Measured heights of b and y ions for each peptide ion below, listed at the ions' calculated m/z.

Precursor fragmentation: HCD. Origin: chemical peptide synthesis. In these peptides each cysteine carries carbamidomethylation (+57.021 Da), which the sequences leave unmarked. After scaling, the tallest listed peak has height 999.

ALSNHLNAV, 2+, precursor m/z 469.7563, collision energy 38
118.086 999 y1
185.128 693 b2
189.123 482 y2
272.160 42 b3
303.166 24 y3
375.698 17 b7 2+
386.203 29 b4
416.250 20 y4
523.262 573 b5
553.309 218 y5
636.346 403 b6
667.352 31 y6
750.389 391 b7
754.384 193 y7
821.426 114 b8
867.468 24 y8

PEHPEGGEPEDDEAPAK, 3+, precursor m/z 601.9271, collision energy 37
147.113 793 y1
218.150 205 y2
227.103 662 b2
258.145 379 y5 2+
315.203 999 y3
364.162 486 b3
386.240 224 y4
486.219 457 y9 2+
704.300 371 b7
745.336 551 y7
833.342 523 b8
874.379 471 y8
971.432 265 y9

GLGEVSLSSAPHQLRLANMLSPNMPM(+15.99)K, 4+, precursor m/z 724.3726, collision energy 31
147.113 135 y1
171.113 999 b2
228.134 579 b3
294.148 130 y2
357.177 471 b4
367.172 167 y6 2+
391.201 845 y3
456.245 167 b5
522.241 107 y4
632.992 54 y16 3+
665.343 158 y17 3+
689.022 48 y18 3+
692.374 54 b20 3+
718.032 118 y19 3+
721.384 40 b21 3+
733.337 344 y6
747.043 301 y20 3+
759.883 57 y13 2+
784.738 304 y21 3+
813.748 667 y22 3+
816.425 166 y14 2+
820.369 299 y7
835.430 53 b24 3+
846.771 390 y23 3+
880.454 191 y15 2+
908.793 245 y25 3+
915.995 90 b18 2+
933.453 100 y8
948.984 64 y16 2+
981.515 92 b19 2+
997.510 792 y17 2+
998.515 693 b11
1033.029 140 y18 2+
1076.545 241 y19 2+
1120.061 435 y20 2+
1176.603 125 y21 2+
1178.537 62 y10
1220.119 95 y22 2+

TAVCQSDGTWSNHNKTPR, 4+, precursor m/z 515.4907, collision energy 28
173.092 501 b2
175.119 57 y1
272.160 162 b3
373.219 50 y3
380.528 206 y9 3+
414.211 65 y10 3+
432.191 112 b4
433.218 78 y11 3+
433.733 51 y7 2+
477.249 591 y8 2+
560.250 86 b5
570.289 999 y9 2+
596.597 341 b16 3+
596.601 341 y15 3+
620.813 167 y10 2+
629.624 205 y16 3+
649.323 742 y11 2+
706.837 360 y12 2+
750.353 330 y13 2+
814.382 251 y14 2+

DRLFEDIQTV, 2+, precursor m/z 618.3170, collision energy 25
118.086 134 y1
219.134 999 y2
272.135 28 b2
331.169 11 b5 2+
347.193 131 y3
385.219 33 b3
388.682 78 b6 2+
445.224 194 b7 2+
460.277 5 y4
509.254 132 b8 2+
532.288 87 b4
559.777 432 b9 2+
575.304 8 y5
661.330 128 b5
704.346 6 y6
776.357 564 b6
889.441 618 b7
1017.500 873 b8
1118.548 74 b9

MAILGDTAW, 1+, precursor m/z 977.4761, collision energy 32
203.085 817 b2
205.097 157 y1
276.134 125 y2
316.169 999 b3
377.182 21 y3
429.253 88 b4
486.274 31 b5
549.230 10 y5
601.301 54 b6
662.314 39 y6
702.349 66 b7
773.386 20 b8
775.398 14 y7